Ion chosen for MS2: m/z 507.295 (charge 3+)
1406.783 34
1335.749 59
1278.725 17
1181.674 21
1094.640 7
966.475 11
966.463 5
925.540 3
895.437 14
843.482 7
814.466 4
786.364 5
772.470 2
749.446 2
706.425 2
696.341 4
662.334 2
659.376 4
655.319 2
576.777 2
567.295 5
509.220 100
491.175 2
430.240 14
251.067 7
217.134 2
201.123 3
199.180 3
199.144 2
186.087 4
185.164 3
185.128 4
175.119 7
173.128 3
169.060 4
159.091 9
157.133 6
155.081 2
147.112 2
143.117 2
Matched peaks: y1 +R at 175.119, y10 at 1094.640, y11 +S at 1181.674, y12 +P at 1278.725, y13 +G at 1335.749, y14 +A at 1406.783, b2 +LA at 185.128, y6-NH3 at 749.446, y13-H2O^2 at 659.376, a2 at 157.133, int(GP) at 155.081
Proposed peptide: LAGPSGLASPRPLQR 0.90
Monoisotopic mass: 1518.8631 Da; Explained intensity: 42%; Cleavages seen: 6 of 14; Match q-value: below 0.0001; Source protein: SH3 and multiple ankyrin repeat domains protein 3 (SHANK3, Q9BYB0); Location: 433-447; Measured neutral mass: 1518.863 Da; Order taken from the database: G6-Q14

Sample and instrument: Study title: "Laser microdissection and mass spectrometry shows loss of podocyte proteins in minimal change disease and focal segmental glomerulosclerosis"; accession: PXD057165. Material from Homo sapiens was analysed. Sample conditions: material: kidney glomeruli (laser-microdissected, FFPE biopsy); clinical group: membranous nephropathy. Protease: trypsin. Instrument = Q Exactive.